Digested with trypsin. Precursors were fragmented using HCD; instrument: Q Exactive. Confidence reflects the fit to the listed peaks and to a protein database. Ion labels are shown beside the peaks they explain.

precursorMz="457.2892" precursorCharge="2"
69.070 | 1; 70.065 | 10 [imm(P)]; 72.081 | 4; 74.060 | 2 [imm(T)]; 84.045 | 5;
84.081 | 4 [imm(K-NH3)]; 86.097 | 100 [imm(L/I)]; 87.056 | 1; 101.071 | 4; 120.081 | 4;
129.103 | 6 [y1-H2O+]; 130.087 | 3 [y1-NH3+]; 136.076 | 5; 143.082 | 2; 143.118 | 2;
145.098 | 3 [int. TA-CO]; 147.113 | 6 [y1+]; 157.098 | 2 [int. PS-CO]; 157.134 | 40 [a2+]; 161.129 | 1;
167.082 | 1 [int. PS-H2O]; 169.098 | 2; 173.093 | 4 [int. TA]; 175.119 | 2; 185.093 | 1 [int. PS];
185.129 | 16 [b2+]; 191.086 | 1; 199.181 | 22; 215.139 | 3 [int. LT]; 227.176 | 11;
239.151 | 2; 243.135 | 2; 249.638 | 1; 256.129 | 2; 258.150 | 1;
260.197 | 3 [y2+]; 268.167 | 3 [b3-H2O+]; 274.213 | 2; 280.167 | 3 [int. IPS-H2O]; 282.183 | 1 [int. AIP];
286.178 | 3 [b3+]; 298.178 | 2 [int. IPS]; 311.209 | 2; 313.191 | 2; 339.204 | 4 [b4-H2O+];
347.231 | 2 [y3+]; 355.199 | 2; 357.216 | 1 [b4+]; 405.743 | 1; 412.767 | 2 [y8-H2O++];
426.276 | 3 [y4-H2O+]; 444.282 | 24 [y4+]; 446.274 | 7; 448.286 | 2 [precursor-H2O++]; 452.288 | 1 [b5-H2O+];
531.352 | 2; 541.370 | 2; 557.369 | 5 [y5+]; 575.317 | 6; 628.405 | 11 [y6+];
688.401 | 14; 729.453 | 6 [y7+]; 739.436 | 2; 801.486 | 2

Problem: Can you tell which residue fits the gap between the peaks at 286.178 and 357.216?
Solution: The gap equals 71.038 and corresponds to alanine (A), which has a residue mass of 71.037.

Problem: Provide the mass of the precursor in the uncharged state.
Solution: Neutral mass: 912.564 Da; formula: (m/z − 1.00728) × 2.

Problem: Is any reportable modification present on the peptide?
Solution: No modification to report.

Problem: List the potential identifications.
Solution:
1. ALTAIPSLK | almost certain, 99%

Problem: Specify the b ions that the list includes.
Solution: b2, b3 and b4.

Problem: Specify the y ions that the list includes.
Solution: y1, y2, y3, y4, y5, y6 and y7.

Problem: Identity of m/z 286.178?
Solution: Ion: b3+. m/z: 286.178. Corresponds to the first 3 residues (ALT), charge 1+.